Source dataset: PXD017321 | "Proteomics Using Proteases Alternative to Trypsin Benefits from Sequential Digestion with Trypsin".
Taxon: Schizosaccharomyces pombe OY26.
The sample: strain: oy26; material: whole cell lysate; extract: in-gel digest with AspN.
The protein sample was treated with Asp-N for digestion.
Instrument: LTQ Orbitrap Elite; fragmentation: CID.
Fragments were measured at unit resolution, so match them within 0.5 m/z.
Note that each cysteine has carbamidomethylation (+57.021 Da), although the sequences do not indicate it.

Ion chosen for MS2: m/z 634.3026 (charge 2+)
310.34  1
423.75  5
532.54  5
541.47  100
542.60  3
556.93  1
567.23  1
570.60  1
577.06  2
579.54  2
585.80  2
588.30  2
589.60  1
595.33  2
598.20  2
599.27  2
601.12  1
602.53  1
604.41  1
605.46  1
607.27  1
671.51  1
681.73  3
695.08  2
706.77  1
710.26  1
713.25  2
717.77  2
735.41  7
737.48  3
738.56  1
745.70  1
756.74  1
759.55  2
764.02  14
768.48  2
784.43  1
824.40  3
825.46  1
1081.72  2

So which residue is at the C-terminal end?
That is lysine (K).

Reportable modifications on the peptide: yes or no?
No reportable modification.

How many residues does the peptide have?
The peptide has 12 residues.

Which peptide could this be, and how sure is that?
DAPCSGTGVIYK
Confidence: 0.99

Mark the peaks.
532.54 y10-H2O++, 541.47 y10++, 577.06 y11++, 737.48 y7+, 738.56 y7+ iso1, 824.40 y8+, 825.46 y8+ iso1, 1081.72 y10+

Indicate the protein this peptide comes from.
25S rRNA (cytosine-C(5))-methyltransferase nop2 (nop2, O94268), residues 416 to 427.

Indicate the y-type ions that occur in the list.
y7, y8, y10 and y11.